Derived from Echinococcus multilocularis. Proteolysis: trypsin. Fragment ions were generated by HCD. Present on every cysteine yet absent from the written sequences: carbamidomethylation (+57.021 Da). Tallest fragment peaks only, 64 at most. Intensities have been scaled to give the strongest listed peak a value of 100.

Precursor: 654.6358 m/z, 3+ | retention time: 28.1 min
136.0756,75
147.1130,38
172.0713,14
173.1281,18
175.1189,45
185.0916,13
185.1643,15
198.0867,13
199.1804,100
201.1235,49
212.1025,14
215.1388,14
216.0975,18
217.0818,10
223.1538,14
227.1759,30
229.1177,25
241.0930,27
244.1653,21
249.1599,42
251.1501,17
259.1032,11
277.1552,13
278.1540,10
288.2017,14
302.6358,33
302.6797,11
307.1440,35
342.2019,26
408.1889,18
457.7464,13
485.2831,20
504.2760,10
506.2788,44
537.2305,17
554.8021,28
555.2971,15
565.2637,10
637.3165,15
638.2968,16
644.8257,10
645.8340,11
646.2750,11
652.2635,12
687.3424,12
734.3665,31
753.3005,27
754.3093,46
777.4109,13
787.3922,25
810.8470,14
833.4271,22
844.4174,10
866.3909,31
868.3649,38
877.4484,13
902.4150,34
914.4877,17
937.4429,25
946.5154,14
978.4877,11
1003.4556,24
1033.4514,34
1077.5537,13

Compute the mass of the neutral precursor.
Computed: 1960.886 Da. Method: (m/z − 1.00728) × 3.

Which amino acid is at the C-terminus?
Lysine (K)

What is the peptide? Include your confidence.
ILDLSECQHLTDETCK
Confidence: 99%
Lower-ranked matches: -

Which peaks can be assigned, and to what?
147.1130: y1; 199.1804: a2; 227.1759: b2; 307.1440: y2; 342.2019: b3; 408.1889: y3; 537.2305: y4; 646.2750: y10++; 652.2635: y5; 753.3005: y6; 754.3093: y12++; 810.8470: y13++; 866.3909: y7; 868.3649: y14++; 1003.4556: y8

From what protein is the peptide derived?
Fbxl20 (EmuJ_000867700, A0A068YCQ4), residues 84 to 99.